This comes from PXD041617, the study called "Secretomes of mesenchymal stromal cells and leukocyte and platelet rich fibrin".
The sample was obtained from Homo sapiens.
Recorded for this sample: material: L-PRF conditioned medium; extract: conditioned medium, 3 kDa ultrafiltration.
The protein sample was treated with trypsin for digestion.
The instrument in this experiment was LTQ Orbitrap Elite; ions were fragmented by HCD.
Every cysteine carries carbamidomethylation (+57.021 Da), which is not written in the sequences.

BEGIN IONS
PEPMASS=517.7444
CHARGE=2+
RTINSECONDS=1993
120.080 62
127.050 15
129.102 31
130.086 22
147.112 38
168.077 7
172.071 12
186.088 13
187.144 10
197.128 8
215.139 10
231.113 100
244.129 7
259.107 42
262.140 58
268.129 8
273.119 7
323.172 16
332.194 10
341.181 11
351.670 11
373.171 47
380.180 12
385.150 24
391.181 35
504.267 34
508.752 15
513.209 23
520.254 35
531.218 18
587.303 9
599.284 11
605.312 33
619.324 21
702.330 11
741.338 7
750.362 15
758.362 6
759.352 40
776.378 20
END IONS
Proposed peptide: [Glu->pyro-Glu]-EFGNTLEDK
Match confidence: 0.75
Alternatives: none of these (prob. 0.25)
Neutral mass: 1033.474 Da
Annotated peaks: y1 147.11, y2 262.14, y3 391.18, y4 504.27, y5 605.31, y7 776.38, b2 259.11, b5 531.22, y1-H2O 129.10, y1-NH3 130.09, y2-H2O 244.13, y3-H2O 373.17, y5-H2O 587.30, y6-NH3 702.33, y6-NH3++ 351.67, y7-H2O 758.36, y7-NH3 759.35, y7-NH3++ 380.18, b5-H2O 513.21, a2 231.11, int GN 172.07, int TL-CO 187.14, int TL-H2O 197.13, int TL 215.14, int GNT 273.12, immonium F 120.08